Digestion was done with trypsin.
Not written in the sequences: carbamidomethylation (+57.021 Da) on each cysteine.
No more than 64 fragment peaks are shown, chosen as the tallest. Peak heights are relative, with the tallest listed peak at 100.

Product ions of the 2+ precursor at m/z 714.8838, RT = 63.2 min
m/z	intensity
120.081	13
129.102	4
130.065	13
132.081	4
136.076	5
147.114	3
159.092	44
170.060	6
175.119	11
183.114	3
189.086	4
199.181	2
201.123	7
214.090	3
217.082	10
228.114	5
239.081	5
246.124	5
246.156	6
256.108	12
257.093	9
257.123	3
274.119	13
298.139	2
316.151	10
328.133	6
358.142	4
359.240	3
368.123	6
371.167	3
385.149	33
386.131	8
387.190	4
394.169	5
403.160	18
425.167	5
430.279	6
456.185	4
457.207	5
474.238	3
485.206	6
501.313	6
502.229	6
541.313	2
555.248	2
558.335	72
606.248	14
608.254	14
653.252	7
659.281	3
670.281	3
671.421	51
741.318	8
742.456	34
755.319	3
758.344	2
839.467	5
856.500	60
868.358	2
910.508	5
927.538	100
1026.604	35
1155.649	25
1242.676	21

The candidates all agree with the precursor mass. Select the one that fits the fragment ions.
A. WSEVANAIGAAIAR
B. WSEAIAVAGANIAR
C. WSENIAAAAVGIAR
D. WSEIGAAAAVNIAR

Answer: A (WSEVANAIGAAIAR). Matched b and y ions per candidate: 17 for A, 8 for B, 8 for C and 9 for D.

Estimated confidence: 99%
Peak assignments: {"159.092": "Imm-W", "175.119": "y1", "189.086": "internal SE-CO", "217.082": "internal SE", "246.124": "a2", "246.156": "y2", "256.108": "b2-H2O", "257.123": "internal ANA", "274.119": "b2", "298.139": "internal SEV-H2O", "316.151": "internal SEV", "359.240": "y3", "385.149": "b3-H2O", "387.190": "internal SEVA", "403.160": "b3", "430.279": "y4", "501.313": "y5", "502.229": "b4", "541.313": "y6-NH3", "558.335": "y6", "670.281": "b6-NH3", "671.421": "y7", "741.318": "b7-NH3", "742.456": "y8", "758.344": "b7", "839.467": "y9-NH3", "856.500": "y9", "910.508": "y10-NH3", "927.538": "y10", "1026.604": "y11", "1155.649": "y12", "1242.676": "y13"}